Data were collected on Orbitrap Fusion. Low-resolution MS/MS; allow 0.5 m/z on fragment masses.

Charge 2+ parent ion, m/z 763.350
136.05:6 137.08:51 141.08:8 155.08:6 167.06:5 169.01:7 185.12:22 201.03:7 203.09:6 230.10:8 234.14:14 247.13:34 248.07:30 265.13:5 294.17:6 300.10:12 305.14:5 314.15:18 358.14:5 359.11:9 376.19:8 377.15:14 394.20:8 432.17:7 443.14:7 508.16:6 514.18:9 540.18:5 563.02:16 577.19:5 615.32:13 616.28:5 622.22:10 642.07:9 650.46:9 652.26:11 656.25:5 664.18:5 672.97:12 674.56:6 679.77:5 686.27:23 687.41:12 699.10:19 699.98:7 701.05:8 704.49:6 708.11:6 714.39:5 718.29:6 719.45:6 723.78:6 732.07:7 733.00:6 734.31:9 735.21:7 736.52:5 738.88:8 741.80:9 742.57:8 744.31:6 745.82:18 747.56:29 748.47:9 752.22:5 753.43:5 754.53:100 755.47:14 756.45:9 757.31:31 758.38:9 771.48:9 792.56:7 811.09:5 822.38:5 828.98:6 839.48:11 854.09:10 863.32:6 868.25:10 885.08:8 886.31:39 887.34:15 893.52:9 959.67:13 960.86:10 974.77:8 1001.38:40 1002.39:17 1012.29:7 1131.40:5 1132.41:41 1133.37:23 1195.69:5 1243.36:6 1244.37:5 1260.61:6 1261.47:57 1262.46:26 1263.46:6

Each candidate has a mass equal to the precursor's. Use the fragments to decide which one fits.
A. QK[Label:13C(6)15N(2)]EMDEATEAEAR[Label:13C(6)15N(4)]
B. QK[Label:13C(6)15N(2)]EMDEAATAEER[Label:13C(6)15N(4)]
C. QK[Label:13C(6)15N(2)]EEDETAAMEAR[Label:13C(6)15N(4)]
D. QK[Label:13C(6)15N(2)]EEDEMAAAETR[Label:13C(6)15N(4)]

B, which is QK[Label:13C(6)15N(2)]EMDEAATAEER[Label:13C(6)15N(4)]. Matched b and y ions: 10 for A, 15 for B, 7 for C and 6 for D.

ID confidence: 0.99
Matched peaks: 185.12: y1; 314.15: y2; 443.14: y3; 514.18: y4; 615.32: y5; 686.27: y6; 757.31: y7; 886.31: y8; 1001.38: y9; 1132.41: y10; 1261.47: y11; 265.13: b2; 394.20: b3; 1012.29: b9; 167.06: y1-H2O; 247.13: b2-H2O; 376.19: b3-H2O; 377.15: b3-NH3; 508.16: b4-NH3; 622.22: b5-H2O; 752.22: b6-NH3; 822.38: b7-H2O; 754.53: parent-H2O^2+; 616.28: y5 isotope; 687.41: y6 isotope; 758.38: y7 isotope; 887.34: y8 isotope; 1002.39: y9 isotope; 1133.37: y10 isotope; 1262.46: y11 isotope